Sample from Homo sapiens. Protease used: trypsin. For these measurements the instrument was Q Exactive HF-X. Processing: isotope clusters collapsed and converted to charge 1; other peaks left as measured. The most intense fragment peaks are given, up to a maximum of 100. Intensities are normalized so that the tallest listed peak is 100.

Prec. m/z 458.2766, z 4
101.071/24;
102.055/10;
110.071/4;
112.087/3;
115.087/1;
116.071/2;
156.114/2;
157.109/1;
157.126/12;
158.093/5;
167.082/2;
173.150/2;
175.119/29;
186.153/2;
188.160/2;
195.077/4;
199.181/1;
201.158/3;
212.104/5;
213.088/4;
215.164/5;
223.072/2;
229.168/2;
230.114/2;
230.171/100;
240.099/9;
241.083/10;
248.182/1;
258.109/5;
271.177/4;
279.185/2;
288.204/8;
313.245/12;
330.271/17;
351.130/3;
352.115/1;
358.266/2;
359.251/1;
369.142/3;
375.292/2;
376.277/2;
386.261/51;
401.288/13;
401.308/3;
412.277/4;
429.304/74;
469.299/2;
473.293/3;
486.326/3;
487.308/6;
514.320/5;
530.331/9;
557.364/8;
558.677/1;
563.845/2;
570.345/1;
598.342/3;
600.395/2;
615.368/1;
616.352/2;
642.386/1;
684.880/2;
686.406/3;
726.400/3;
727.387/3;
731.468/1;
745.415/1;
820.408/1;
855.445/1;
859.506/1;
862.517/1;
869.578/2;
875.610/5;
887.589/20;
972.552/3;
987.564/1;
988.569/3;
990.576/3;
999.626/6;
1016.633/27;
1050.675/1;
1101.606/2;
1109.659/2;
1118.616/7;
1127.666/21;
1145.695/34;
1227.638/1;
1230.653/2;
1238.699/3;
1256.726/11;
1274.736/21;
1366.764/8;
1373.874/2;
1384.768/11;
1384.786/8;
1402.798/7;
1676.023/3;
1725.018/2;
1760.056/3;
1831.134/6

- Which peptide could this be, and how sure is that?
  AK(tmt)QEQEK(tmt)ELLR
Match probability: 0.99

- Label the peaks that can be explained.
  {"175.119": "y1 +R", "288.204": "y2 +L", "401.288": "y3 +L", "530.331": "y4 +E", "887.589": "y5 +K(tmt)", "1016.633": "y6 +E", "429.304": "b2 +AK(tmt)", "557.364": "b3 +Q", "279.185": "b3(2+)", "686.406": "b4 +E", "157.109": "y1-18", "158.093": "y1-17", "271.177": "y2-17", "869.578": "y5-18", "1127.666": "y7-17", "563.845": "y7-18(2+)", "1384.768": "y9-17", "412.277": "b2-17", "401.308": "a2", "598.342": "internal-EK(tmt)E-18", "600.395": "internal-K(tmt)EL", "615.368": "internal-K(tmt)QE", "616.352": "internal-EK(tmt)E", "101.071": "Imm-Q", "102.055": "Imm-E", "112.087": "Imm-R-17", "230.171": "tag ion"}

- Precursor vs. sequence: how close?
  With a calculated m/z of 458.2767, the error comes to -0.2 ppm.

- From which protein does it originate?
  RNA polymerase-associated protein CTR9 homolog (CTR9, Q6PD62), residues 843 to 853.

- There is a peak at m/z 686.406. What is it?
  mz=686.406; ion=b4; description=the first 4 residues (AKQE), charge 1+